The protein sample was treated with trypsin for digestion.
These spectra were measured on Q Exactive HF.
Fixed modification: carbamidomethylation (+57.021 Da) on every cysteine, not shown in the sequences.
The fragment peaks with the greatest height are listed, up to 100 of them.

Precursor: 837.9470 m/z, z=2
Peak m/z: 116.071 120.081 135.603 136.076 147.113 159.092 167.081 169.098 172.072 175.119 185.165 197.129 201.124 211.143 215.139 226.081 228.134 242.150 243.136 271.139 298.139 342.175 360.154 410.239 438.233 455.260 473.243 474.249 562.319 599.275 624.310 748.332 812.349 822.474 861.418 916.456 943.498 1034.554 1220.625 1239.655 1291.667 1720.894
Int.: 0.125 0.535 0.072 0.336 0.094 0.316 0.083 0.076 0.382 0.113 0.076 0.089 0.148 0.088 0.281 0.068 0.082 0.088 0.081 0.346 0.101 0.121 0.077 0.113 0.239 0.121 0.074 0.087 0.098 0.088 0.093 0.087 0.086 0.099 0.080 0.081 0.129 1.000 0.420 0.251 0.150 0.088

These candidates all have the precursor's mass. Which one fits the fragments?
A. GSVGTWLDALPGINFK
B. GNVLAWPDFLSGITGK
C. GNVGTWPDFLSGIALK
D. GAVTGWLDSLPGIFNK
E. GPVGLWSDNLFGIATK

B = GNVLAWPDFLSGITGK. Matched b and y fragment ions: 1 for A, 9 for B, 3 for C, 2 for D and 1 for E.

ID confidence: near certain, 99%
Peak assignments:
120.081 imm F
147.113 y1
159.092 imm W
172.072 b2
197.129 IT-H2O internal
201.124 LS internal
215.139 IT internal
271.139 b3
360.154 PDF internal
438.233 b5-NH3
455.260 b5
473.243 PDFL internal
562.319 y6
624.310 b6-NH3
822.474 y8
1034.554 y10
1220.625 y11
1291.667 y12